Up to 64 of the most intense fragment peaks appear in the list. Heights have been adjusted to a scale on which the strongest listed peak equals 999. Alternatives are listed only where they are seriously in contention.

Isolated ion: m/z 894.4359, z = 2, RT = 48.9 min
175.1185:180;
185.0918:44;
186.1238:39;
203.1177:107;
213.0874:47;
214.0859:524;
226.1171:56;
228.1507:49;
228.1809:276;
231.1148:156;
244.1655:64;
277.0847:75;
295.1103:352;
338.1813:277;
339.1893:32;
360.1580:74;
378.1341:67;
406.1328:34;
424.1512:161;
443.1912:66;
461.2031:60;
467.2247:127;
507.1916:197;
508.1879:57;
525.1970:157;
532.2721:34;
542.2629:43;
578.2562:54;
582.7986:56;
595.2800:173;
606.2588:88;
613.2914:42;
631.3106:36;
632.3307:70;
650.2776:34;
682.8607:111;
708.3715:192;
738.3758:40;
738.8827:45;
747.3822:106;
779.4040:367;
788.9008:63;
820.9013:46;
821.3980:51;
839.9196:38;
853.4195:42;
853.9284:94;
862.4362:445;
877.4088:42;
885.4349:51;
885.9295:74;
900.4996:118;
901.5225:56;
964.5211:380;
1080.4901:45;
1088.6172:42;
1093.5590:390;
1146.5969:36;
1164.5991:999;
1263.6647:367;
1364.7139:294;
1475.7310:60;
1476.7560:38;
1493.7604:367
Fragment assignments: 175.1185 y1 | 338.1813 y2 | 467.2247 y3 | 595.2800 y4 | 708.3715 y5 | 779.4040 y6 | 964.5211 y7 | 1093.5590 y8 | 1164.5991 y9 | 582.7986 y9^2 | 1263.6647 y10 | 632.3307 y10^2 | 1364.7139 y11 | 682.8607 y11^2 | 1493.7604 y12 | 747.3822 y12^2 | 820.9013 y13^2 | 295.1103 b2 | 424.1512 b3 | 525.1970 b4 | 1080.4901 b9 | 578.2562 y4-NH3 | 1146.5969 y9-H2O | 1475.7310 y12-H2O | 738.3758 y12-H2O^2 | 788.9008 y13-CH4SO^2 | 461.2031 b4-CH4SO | 507.1916 b4-H2O | 606.2588 b5-H2O | 631.3106 b6-CH4SO | 862.4362 parent-CH4SO^2 | 885.4349 parent-H2O^2 | 885.9295 parent-NH3^2 | 277.0847 internal M[Oxidation]E | 378.1341 internal M[Oxidation]ET | 738.8827 y12-H2O^2 isotope | 821.3980 y13^2 isotope
Proposed peptide: FM[Oxidation]ETVAEK[Carbamidomethyl]ALQEYR (confidence 0.90)
Calculated monoisotopic mass: 1786.8560 Da | Error: +0.7 ppm | Explained intensity: 75% | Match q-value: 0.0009 | Protein match: Clusterin (CLU, P10909) | Neutral mass: 1786.857 Da

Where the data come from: Organism of origin: Homo sapiens. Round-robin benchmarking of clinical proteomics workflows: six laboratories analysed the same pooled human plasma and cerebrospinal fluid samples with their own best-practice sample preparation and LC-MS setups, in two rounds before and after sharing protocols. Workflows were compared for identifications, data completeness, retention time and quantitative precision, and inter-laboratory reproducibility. The protein sample was treated with trypsin for digestion. The fragments were produced by HCD.